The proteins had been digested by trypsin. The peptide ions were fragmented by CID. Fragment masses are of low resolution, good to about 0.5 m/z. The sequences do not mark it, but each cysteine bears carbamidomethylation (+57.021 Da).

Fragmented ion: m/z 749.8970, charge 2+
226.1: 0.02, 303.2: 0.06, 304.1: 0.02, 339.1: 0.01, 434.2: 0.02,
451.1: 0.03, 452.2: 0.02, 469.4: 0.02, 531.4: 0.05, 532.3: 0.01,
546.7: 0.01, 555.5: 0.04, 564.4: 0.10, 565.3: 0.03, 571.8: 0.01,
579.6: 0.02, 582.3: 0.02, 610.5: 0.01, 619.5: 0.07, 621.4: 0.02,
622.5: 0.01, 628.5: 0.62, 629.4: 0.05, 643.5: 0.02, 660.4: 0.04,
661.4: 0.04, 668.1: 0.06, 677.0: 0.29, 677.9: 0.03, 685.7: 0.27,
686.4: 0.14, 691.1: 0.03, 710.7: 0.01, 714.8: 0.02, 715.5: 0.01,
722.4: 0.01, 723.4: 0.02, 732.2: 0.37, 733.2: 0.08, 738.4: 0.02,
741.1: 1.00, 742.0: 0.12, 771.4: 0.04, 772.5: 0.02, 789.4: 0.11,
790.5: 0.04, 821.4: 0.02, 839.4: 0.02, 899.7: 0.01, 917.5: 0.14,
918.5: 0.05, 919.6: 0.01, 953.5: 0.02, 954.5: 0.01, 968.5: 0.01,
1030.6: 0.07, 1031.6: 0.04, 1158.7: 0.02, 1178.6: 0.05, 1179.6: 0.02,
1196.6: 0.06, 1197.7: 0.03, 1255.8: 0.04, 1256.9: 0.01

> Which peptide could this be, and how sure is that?
ENPQIKEEIDRK (confident)

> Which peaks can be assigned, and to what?
ion	m/z
y2	303.2
y4	531.4
y5	660.4
y6	789.4
y7	917.5
y8	1030.6
y9	1158.7
y10	1255.8
y10++	628.5
y11++	685.7
b4	469.4
b5	582.3
b7	839.4
b8	968.5
b10	1196.6
y5-NH3	643.5
y6-H2O	771.4
b5-H2O	564.4
b10-H2O	1178.6
precursor-H2O++	741.1
y4 M+1	532.3
y6 M+1	790.5
y7 M+1	918.5
y8 M+1	1031.6
b10 M+1	1197.7
y10 M+1	1256.9

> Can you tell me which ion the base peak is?
The peak at m/z 741.1 is assigned to precursor-H2O++, which represents the whole peptide after loss of water.

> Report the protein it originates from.
Protein RecA (recA, A6QGI4), residues 310 to 321.

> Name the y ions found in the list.
y2, y4, y5, y6, y7, y8, y9, y10 and y11.